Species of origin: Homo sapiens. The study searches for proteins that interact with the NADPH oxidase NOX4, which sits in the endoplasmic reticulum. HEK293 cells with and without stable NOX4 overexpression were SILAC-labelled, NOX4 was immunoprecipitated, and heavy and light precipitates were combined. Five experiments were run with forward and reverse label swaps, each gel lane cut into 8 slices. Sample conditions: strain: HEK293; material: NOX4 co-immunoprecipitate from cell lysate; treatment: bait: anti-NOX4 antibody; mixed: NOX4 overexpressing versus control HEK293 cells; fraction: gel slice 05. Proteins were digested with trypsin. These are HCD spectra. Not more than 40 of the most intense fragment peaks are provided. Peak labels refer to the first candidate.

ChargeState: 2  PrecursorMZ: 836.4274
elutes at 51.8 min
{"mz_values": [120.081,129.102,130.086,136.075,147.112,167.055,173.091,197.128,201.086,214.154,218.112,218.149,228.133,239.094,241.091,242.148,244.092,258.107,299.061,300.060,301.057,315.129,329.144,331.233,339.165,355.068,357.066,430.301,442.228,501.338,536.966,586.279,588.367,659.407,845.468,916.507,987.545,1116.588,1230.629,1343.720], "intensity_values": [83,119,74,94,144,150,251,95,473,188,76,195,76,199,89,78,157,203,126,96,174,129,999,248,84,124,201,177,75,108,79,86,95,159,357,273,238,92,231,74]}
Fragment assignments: 147.112 y(1) +K, 218.149 y(2) +A, 331.233 y(3) +L, 430.301 y(4) +V, 501.338 y(5) +A, 588.367 y(6) +S, 659.407 y(7) +A, 845.468 y(9) +GE, 916.507 y(10) +A, 987.545 y(11) +A, 1116.588 y(12) +Q(deam), 1230.629 y(13) +N, 1343.720 y(14) +I, 201.086 b(2) +AE, 329.144 b(3) +Q, 442.228 b(4) +I, 129.102 y(1)-18, 130.086 y(1)-17, 173.091 a(2), 214.154 int(QI-28), 228.133 int(IN), 242.148 int(QI), 244.092 int(NQ(deam)), 258.107 int(EQ), 315.129 int(NQ(deam)A)
What it could be:
#1 AEQINQ(deam)AAGEASAVLAK, probability 0.90
#2 AEQIN(deam)QAAGEASAVLAK, probability 0.05
PTMs: deamidation on Q6; Molecular formula: C70H118N20O27; Theoretical neutral mass: 1670.8475 Da; Precursor mass error: -4.4 ppm; Explained intensity: 75%; Cleavages seen: 14 of 16; Protein match: Stomatin-like protein 2, mitochondrial (STOML2, Q9UJZ1); Protein positions: 234-250; Species: Homo sapiens; Order not shown by the fragments: A1-E2, G9-E10